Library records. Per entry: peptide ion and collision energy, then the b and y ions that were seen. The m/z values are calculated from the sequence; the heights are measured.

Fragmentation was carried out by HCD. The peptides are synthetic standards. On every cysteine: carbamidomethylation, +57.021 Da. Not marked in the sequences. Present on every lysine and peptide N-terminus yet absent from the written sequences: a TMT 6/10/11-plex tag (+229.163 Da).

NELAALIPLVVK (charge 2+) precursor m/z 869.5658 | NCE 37
344.213   15 b1 | 376.276   43 y1 | 473.256   42 b2 | 475.344   33 y2
574.413   18 y3 | 586.340   34 b3 | 657.377   42 b4 | 687.497   4 y4
728.414   70 b5 | 784.549   100 y5 | 841.498   81 b6 | 897.633   16 y6
954.582   49 b7 | 1010.718   7 y7 | 1081.755   7 y8 | 1152.792   6 y9
1164.719   2 b9 | 1263.787   1 b10 | 1265.876   3 y10 | 1394.918   1 y11

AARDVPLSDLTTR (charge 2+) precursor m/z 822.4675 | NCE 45
175.119   100 y1 | 276.167   16 y2 | 301.207   39 b1 | 372.244   22 b2
377.214   6 y3 | 420.250   9 b6^2 | 490.298   72 y4 | 520.309   7 b8^2
528.346   12 b3 | 577.822   61 b9^2 | 605.325   6 y5 | 643.372   38 b4
742.441   4 b5 | 902.494   22 y8 | 1001.563   20 y9 | 1039.610   7 b8
1116.589   6 y10 | 1154.637   36 b9

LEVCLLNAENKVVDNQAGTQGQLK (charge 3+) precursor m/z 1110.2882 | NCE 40
343.254   45 b1 | 376.276   60 y1 | 472.297   100 b2 | 489.360   33 y2
571.365   45 b3 | 617.418   9 y3 | 674.440   34 y4 | 731.396   68 b4
802.498   15 y5 | 844.480   44 b5 | 871.997   18 b11^2 | 903.546   10 y6
921.532   9 b12^2 | 957.564   33 b6 | 960.568   27 y7 | 1028.579   14 b14^2
1029.589   4 y15^2 | 1031.605   17 y8 | 1071.607   23 b7 | 1085.601   6 b15^2
1142.644   18 b8 | 1159.663   7 y9 | 1213.659   5 b18^2 | 1271.687   16 b9
1273.706   17 y10 | 1385.730   12 b10 | 1388.733   7 y11 | 1487.802   5 y12
1586.870   7 y13

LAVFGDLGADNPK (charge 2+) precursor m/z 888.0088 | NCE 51
343.254   100 b1 | 376.276   20 y1 | 414.291   86 b2 | 473.328   30 y2
513.360   21 b3 | 587.371   3 y3 | 660.428   3 b4 | 717.450   2 b5
832.477   9 b6

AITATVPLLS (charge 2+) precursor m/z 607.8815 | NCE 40
219.134   17 y2 | 301.207   18 b1 | 414.291   22 b2 | 429.271   7 y4
515.339   25 b3 | 586.376   44 b4 | 687.424   100 b5 | 786.492   61 b6
883.545   3 b7 | 996.629   3 b8

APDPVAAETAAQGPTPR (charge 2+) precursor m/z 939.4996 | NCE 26
272.172   2 y2 | 301.207   39 b1 | 513.287   100 b3 | 527.294   2 y5
655.352   1 y6 | 683.360   4 y14^2 | 709.408   4 b5 | 726.389   2 y7
780.445   3 b6 | 789.400   9 y16^2 | 797.426   2 y8 | 851.482   2 b7
898.474   6 y9 | 980.525   3 b8 | 1027.517   2 y10 | 1081.573   1 b9
1098.554   5 y11 | 1152.610   2 b10 | 1169.591   7 y12 | 1223.647   2 b11
1351.706   3 b12 | 1365.712   75 y14 | 1480.739   1 y15 | 1577.792   25 y16
1606.827   1 b15

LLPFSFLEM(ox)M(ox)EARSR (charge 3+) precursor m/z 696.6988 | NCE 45
175.119   16 y1 | 245.148   12 y4^2 | 262.151   11 y2 | 309.670   3 y5^2
343.254   70 b1 | 418.252   1 y3 | 456.338   100 b2 | 489.289   6 y4
553.391   4 b3 | 618.332   3 y5 | 700.460   21 b4 | 787.492   32 b5
934.560   10 b6 | 1047.644   3 b7 | 1176.687   2 b8

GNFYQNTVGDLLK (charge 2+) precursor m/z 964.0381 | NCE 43
287.192   34 b1 | 376.276   100 y1 | 401.235   90 b2 | 489.360   35 y2
548.303   79 b3 | 602.444   51 y3 | 711.366   50 b4 | 717.471   8 y4
774.492   28 y5 | 839.425   32 b5 | 873.561   7 y6 | 953.468   29 b6
974.608   6 y7 | 1054.516   13 b7 | 1088.651   5 y8 | 1153.584   5 b8
1210.605   3 b9 | 1216.710   1 y9 | 1325.632   16 b10 | 1438.716   2 b11

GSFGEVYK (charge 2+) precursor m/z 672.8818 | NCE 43
287.192   29 b1 | 374.224   42 b2 | 376.276   56 y1 | 384.229   3 y4^2
521.292   20 b3 | 539.339   50 y2 | 578.314   29 b4 | 638.407   22 y3
707.356   100 b5 | 767.450   5 y4 | 806.425   30 b6 | 824.472   12 y5
969.488   8 b7 | 971.540   4 y6 | 1058.572   5 y7

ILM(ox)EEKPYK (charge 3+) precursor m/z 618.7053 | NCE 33
343.254   60 b1 | 376.276   25 y1 | 456.338   25 b2 | 497.328   70 y4^2
561.850   60 y5^2 | 609.862   70 b6^2 | 626.371   30 y6^2 | 636.392   100 y3
699.889   15 y7^2 | 732.416   10 b4 | 756.431   35 y8^2 | 861.459   10 b5

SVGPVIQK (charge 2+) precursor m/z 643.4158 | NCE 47
317.202   100 b1 | 376.276   45 y1 | 416.271   30 b2 | 473.292   40 b3
504.334   36 y2 | 570.345   6 b4 | 617.418   19 y3 | 669.413   28 b5
716.487   3 y4 | 782.497   9 b6 | 813.540   9 y5 | 870.561   12 y6
910.556   4 b7 | 969.629   3 y7

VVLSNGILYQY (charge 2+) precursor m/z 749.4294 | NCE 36
182.081   4 y1 | 310.140   5 y2 | 329.239   9 b1 | 428.307   17 b2
473.203   1 y3 | 541.391   18 b3 | 628.423   11 b4 | 742.466   12 b5
799.488   100 b6 | 912.572   63 b7 | 1025.656   31 b8 | 1188.719   4 b9